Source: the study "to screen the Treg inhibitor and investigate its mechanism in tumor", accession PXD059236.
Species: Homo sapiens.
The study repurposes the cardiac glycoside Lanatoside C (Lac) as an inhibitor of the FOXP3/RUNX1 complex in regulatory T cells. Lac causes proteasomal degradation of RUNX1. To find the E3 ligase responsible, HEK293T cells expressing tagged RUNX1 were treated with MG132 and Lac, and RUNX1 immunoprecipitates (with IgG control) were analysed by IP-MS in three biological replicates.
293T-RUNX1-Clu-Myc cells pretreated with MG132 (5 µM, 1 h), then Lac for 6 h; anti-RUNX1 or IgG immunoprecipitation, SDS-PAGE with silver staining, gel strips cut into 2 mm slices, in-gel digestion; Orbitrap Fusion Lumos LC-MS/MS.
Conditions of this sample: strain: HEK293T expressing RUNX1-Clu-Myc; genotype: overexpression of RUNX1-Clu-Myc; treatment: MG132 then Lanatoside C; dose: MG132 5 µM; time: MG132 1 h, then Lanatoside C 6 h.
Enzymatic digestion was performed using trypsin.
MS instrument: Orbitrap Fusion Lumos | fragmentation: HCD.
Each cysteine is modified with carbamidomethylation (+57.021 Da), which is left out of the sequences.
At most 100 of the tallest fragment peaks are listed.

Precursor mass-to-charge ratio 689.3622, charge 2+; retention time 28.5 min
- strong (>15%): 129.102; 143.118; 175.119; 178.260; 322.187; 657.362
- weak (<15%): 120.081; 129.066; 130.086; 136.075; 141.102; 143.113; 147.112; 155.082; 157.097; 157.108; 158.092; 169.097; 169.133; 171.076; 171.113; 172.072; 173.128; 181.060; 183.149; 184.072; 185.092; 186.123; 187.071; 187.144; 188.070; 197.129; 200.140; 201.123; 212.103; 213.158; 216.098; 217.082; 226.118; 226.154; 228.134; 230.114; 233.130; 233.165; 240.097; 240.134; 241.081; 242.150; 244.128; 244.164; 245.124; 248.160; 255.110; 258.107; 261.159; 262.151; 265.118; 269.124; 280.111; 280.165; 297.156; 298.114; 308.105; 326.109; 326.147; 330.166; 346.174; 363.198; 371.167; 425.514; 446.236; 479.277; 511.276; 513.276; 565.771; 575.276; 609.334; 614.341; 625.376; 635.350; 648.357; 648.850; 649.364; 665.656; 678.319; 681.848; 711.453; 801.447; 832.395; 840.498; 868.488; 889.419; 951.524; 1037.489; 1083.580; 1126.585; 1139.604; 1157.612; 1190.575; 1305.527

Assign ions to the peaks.
143.118 a2, 157.108 y1-H2O, 158.092 y1-NH3, 171.113 b2, 175.119 y1, 242.150 b3, 245.124 y2-NH3, 262.151 y2, 346.174 y3-NH3, 363.198 y3, 446.236 y4-CH4SO, 479.277 y8-CH4SO++, 511.276 y8++, 513.276 b5, 575.276 y5-CH4SO, 609.334 b6-NH3, 657.362 prec-CH4SO++, 801.447 y7-CH4SO, 840.498 a8, 868.488 b8, 951.524 b9-CH4SO, 1139.604 b11-CH4SO, 1190.575 y10-NH3

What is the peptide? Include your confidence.
AVADRLLEM(+15.99)TSR
How sure: very strong
Competing matches: none close

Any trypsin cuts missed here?
Cleavage was missed after R5, for a total of 1.

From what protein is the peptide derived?
Ribosomal RNA processing protein 1 homolog B (RRP1B, Q14684), residues 302 to 313.

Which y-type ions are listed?
y1, y2, y3 and y8.

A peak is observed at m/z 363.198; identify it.
Peak at m/z 363.198, assigned y3: the last 3 residues (TSR), charge 1+.